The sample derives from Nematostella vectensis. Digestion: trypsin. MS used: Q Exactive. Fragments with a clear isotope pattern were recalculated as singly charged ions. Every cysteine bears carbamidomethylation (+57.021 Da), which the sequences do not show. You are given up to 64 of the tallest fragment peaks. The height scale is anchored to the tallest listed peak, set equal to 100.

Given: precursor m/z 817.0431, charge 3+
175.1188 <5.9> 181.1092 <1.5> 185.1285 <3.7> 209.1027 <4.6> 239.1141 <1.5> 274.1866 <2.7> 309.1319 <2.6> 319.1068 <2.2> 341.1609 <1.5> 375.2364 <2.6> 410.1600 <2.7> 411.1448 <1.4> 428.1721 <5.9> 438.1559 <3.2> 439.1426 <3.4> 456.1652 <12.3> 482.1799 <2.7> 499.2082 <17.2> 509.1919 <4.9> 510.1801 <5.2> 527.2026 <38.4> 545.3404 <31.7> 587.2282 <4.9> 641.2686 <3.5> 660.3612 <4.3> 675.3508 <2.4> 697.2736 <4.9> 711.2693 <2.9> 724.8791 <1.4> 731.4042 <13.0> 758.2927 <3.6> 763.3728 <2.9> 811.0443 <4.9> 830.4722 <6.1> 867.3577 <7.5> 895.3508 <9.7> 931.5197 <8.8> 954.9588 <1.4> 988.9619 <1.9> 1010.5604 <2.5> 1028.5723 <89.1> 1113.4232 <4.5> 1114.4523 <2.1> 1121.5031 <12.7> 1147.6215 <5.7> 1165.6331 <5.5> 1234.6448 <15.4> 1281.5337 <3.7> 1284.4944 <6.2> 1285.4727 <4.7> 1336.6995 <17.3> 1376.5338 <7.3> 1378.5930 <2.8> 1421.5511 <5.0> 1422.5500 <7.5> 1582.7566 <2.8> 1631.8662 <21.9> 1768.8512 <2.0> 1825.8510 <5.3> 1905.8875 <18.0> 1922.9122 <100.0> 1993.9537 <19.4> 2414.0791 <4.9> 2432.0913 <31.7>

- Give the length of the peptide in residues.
  Peptide length = 23 residues.

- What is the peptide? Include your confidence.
  #1 CGTHAPGWMDGNHPTVADGIVTR (prob. 0.99)

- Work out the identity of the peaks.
  y18+ at 1922.91, y10+ at 1028.57, b5+ at 527.20, y5+ at 545.34, y19+ at 1993.95, y18-NH3+ at 1905.89, y13+ at 1336.70, a5+ at 499.21, y7+ at 731.40, b4+ at 456.17, y9+ at 931.52, b8+ at 867.36, b13+ M+1 at 1422.55, b12+ at 1284.49, y8+ at 830.47, a4+ at 428.17, y1+ at 175.12, y11-H2O+ at 1147.62, y11+ at 1165.63, y17+ at 1825.85, b13+ at 1421.55, b5-H2O+ at 509.19, internal-PGWMD at 587.23, prec-H2O+++ at 811.04, internal-HA at 209.10, b10+ at 1113.42, y6+ at 660.36, b4-H2O+ at 438.16, b13++ at 711.27, y15+ at 1582.76, y3+ at 375.24, internal-GNH at 309.13, y10-H2O+ at 1010.56, b3+ at 319.11, y16+ at 1768.85, y19-NH3++ at 988.96, internal-TH at 239.11, internal-HA-CO at 181.11, internal-PGW at 341.16